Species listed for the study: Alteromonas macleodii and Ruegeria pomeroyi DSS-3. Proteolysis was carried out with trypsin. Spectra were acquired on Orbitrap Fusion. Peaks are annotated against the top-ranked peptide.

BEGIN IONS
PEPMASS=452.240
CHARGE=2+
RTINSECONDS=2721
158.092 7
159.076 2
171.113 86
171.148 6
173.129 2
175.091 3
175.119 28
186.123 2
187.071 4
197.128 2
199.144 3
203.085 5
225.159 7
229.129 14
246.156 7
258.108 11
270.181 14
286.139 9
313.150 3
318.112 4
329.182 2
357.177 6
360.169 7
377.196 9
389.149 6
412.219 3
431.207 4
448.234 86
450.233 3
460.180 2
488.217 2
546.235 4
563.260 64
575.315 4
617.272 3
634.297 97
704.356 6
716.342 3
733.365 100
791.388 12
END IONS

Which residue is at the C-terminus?
Residue: arginine (R).

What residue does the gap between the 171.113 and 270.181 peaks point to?
The observed gap, 99.068, agrees with the residue mass of valine (V), 99.068.

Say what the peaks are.
- 733.365: y7
- 634.297: y6
- 171.113: b2
- 448.234: y4
- 563.260: y5
- 175.119: y1
- 229.129: y2-NH3
- 270.181: b3
- 258.108: internal ADA
- 286.139: internal VAD
- 377.196: y3
- 246.156: y2
- 360.169: y3-NH3
- 158.092: y1-NH3
- 357.177: internal VADA
- 171.148: internal VV-CO
- 389.149: internal ADAM
- 203.085: internal AM
- 187.071: internal AD
- 318.112: internal DAM
- 431.207: y4-NH3
- 546.235: y5-NH3
- 175.091: internal AM-CO
- 199.144: internal VV
- 716.342: y7-NH3
- 617.272: y6-NH3
- 159.076: internal AD-CO

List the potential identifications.
1) AVVADAMAR | 99%

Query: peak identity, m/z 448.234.
m/z 448.234, ion y4, the last 4 residues (AMAR), charge 1+.

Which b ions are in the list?
b2 and b3.